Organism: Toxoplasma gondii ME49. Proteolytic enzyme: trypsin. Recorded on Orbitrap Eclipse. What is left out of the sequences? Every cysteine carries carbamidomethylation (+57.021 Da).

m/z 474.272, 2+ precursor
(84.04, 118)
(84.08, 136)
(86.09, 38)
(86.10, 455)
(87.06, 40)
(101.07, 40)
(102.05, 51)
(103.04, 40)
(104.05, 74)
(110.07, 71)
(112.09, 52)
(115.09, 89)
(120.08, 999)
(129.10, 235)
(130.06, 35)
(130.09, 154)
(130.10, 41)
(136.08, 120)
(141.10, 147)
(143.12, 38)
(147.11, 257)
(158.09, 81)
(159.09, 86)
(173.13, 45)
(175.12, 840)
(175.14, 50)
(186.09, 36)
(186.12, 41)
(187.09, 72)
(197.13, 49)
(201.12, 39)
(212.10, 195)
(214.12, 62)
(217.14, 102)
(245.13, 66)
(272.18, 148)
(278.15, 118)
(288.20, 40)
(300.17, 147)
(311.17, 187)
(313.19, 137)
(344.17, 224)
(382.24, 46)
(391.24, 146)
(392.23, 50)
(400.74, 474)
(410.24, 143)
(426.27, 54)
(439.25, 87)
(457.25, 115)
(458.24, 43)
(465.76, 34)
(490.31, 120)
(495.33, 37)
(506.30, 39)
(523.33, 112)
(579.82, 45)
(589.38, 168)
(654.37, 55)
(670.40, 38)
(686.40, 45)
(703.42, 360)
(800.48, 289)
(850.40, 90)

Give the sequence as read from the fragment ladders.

With m/z 474.272 and charge 2+, the precursor has a neutral mass of 946.529 Da.

y series, C-terminal end first, starting from the mass of water plus a proton (19.018):
y1 147.11: +128.09 = K
y2 278.15: +131.04 = M
y3 391.24: +113.09 = L/I
y4 490.31: +99.07 = V
y5 589.38: +99.07 = V
y6 703.42: +114.04 = N
y7 800.48: +97.06 = P
Whole peptide (MH+) minus the last y ion: 147.06 = F

b series, N-terminal end first, starting from the mass of a proton (1.007):
b2 245.13: +244.12 = a gap that could be F + P, or L/I + M
b4 458.24: +213.11 = a gap that could be G + R, or N + V
b6 670.40: +212.16 = a gap that could be L/I + V
From: last b ion; to: whole peptide (MH+ - H2O); difference: 259.13 = a gap that could be K + M

Peptide: FPNVVLMK | calculated mass: 946.531 Da. Telling L from I takes more than these masses.

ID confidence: high, 99%
Matched peaks: 147.11 = y(1), 278.15 = y(2), 391.24 = y(3), 490.31 = y(4), 589.38 = y(5), 703.42 = y(6), 800.48 = y(7), 400.74 = y(7)^2, 245.13 = b(2), 458.24 = b(4), 670.40 = b(6), 129.10 = y(1)-H2O, 130.09 = y(1)-NH3, 686.40 = y(6)-NH3, 392.23 = y(7)-NH3^2, 217.14 = a(2), 465.76 = precursor-NH3^2, 186.12 = NV-CO internal, 212.10 = PN internal, 214.12 = NV internal, 311.17 = PNV internal, 313.19 = NVV internal, 410.24 = PNVV internal, 426.27 = NVVL internal, 523.33 = PNVVL internal, 654.37 = PNVVLM internal, 84.08 = imm. K-NH3, 86.10 = imm. L/I, 87.06 = imm. N, 104.05 = imm. M, 120.08 = imm. F